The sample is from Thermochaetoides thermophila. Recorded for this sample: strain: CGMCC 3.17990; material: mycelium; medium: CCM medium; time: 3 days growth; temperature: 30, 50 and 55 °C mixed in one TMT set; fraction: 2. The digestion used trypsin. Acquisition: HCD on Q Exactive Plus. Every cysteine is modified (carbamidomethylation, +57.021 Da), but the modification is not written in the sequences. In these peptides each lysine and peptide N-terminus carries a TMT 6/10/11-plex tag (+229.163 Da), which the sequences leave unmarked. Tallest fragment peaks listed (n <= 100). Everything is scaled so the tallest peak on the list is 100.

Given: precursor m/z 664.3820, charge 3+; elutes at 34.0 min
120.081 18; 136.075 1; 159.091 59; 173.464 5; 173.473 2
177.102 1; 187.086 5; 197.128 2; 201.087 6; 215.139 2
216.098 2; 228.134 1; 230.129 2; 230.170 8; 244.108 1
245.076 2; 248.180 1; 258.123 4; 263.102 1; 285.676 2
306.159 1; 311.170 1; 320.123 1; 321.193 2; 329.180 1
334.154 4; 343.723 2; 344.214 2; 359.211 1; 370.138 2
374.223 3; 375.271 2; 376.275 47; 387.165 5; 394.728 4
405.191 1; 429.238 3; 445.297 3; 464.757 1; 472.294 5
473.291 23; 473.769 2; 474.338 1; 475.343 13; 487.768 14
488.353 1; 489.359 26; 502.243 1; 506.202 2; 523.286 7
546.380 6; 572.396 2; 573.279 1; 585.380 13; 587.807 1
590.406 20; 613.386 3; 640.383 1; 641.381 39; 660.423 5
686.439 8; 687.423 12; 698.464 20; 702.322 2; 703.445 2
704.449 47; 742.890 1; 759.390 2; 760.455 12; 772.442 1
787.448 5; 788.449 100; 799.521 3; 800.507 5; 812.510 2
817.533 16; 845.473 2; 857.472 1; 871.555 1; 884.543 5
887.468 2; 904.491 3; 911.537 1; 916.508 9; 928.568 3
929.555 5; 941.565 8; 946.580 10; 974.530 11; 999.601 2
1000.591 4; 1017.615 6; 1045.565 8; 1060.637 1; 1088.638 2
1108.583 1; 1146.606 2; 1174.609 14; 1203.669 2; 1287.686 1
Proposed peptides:
1. GSVPAFWAEINTLK	99%
Mods: only the fixed ones; Error: -2.6 ppm; Share of listed intensity explained: 75%; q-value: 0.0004; From protein: Putative recessive suppressor of secretory protein (CTHT_0073800, G0SHY3); Protein positions: 284-297; Organism: Chaetomium thermophilum; Neutral mass: 1990.124 Da
Fragment annotation: y1 = 376.275; y2 = 489.359; y3 = 590.406; y4 = 704.449; y5 = 817.533; y6 = 946.580; y7 = 1017.615; b2 = 374.223; b3 = 473.291; b5 = 641.381; b6 = 788.449; b7 = 974.530; b8 = 1045.565; b9 = 1174.609; b10 = 1287.686; y3-H2O = 572.396; y4-H2O = 686.439; y4-NH3 = 687.423; y4-H2O²⁺ = 343.723; y4-NH3²⁺ = 344.214; y5-H2O = 799.521; y5-NH3 = 800.507; y6-H2O = 928.568; y6-NH3 = 929.555; y7-H2O = 999.601; y7-NH3 = 1000.591; a3 = 445.297; a5 = 613.386; a6 = 760.455; a9 = 1146.606; VP internal = 197.128; AE internal = 201.087; TL internal = 215.139; NT internal = 216.098; IN internal = 228.134; WA-CO internal = 230.129; WA internal = 258.123; FW-CO internal = 306.159; INT-H2O internal = 311.170; INT internal = 329.180; FW internal = 334.154; WAE internal = 387.165; AFW internal = 405.191; PAFW internal = 502.243; PAFWA internal = 573.279; PAFWAE internal = 702.322; F immonium = 120.081; W immonium = 159.091; intact tag = 230.170